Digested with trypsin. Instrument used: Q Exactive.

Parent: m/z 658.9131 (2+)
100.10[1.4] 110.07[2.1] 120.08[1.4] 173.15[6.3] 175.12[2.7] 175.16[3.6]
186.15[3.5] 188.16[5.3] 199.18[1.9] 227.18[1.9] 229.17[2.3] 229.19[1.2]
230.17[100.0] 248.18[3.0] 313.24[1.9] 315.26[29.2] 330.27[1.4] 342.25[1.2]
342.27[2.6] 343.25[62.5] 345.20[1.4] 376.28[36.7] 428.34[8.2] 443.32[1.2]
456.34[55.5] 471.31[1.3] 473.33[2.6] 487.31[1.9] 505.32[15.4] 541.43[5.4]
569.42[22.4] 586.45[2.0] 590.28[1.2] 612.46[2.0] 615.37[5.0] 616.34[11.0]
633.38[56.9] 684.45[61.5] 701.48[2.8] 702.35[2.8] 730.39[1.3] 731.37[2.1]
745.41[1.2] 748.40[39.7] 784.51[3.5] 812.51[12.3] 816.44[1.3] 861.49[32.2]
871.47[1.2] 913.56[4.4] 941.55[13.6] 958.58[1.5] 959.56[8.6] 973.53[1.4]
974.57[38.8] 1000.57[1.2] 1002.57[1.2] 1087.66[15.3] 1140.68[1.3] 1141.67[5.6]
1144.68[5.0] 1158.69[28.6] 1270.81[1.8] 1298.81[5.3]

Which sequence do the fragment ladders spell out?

The precursor ion at m/z 658.9131 carries charge 2+, so its neutral mass is 1315.812 Da.

y series, read from the C-terminus, starting from water plus a proton (19.018):
y1 376.28: +357.26 = K(+229.16)
y2 505.32: +129.04 = E
y3 633.38: +128.06 = Q
y4 748.40: +115.02 = D
y5 861.49: +113.09 = L/I
y6 974.57: +113.08 = L/I
Intact peptide (MH+) less the final y ion: 342.25 = L/I with the terminal +229.16

b ions in order from the N-terminus, measured from a proton (1.007):
b1 343.25: +342.24 = L/I with the terminal +229.16
b2 456.34: +113.09 = L/I
b3 569.42: +113.08 = L/I
b4 684.45: +115.03 = D
b5 812.51: +128.06 = Q
b6 941.55: +129.04 = E
(MH+ - H2O) less the final b ion: 357.26 = K(+229.16)

Peptide: (tmt)-LLIDQEK(tmt) | calculated mass: 1315.812 Da. The ladders do not distinguish L from I.

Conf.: 0.99
Peaks accounted for:
199.18 → internal LI-CO
227.18 → internal LI
230.17 → whole tag
315.26 → a1
343.25 → b1
376.28 → y1
428.34 → a2
456.34 → b2
487.31 → y2-H2O
505.32 → y2
541.43 → a3
569.42 → b3
615.37 → y3-H2O
616.34 → y3-NH3
633.38 → y3
684.45 → b4
730.39 → y4-H2O
731.37 → y4-NH3
748.40 → y4
784.51 → a5
812.51 → b5
861.49 → y5
913.56 → a6
941.55 → b6
974.57 → y6